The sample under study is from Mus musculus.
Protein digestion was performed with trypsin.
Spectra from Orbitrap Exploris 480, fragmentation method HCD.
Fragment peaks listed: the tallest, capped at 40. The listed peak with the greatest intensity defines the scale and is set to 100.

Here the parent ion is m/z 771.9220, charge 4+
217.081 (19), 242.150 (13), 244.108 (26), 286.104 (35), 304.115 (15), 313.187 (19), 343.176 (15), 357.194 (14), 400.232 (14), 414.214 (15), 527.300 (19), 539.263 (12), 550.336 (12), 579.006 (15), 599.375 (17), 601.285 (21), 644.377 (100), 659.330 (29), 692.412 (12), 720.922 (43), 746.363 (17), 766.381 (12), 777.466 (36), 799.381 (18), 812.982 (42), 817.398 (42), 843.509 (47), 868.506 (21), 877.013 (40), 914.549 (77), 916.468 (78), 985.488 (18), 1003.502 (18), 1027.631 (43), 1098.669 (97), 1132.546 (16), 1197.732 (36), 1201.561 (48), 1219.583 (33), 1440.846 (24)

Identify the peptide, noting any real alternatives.
#1 FFNHLSAVSESIQALGWVALAAKPGPFVK 99%

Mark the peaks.
217.081 is internal SE, 242.150 is internal IQ, 244.108 is internal GW, 286.104 is internal SES-H2O, 304.115 is internal SES, 313.187 is internal IQA, 343.176 is internal GWV, 357.194 is internal LGW, 414.214 is internal GWVA, 599.375 is y12++, 601.285 is b11-H2O++, 644.377 is y6+, 659.330 is b5+, 692.412 is y13++, 720.922 is y14++, 746.363 is b6+, 766.381 is b14++, 777.466 is y15++, 812.982 is y16++, 817.398 is b7+, 843.509 is y8+, 868.506 is y17-NH3++, 877.013 is y17++, 914.549 is y9+, 916.468 is b8+, 985.488 is b9-H2O+, 1003.502 is b9+, 1027.631 is y10+, 1098.669 is y11+, 1132.546 is b10+, 1197.732 is y12+, 1201.561 is b11-H2O+, 1219.583 is b11+, 1440.846 is y14+

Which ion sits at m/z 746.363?
Peak m/z 746.363 -> b6+: the first 6 residues (FFNHLS), charge 1+.

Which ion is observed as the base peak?
The annotation at m/z 644.377 is y6+, which stands for the last 6 residues (PGPFVK), charge 1+.

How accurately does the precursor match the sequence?
theoretical_mz=771.9222; error=-0.2 ppm.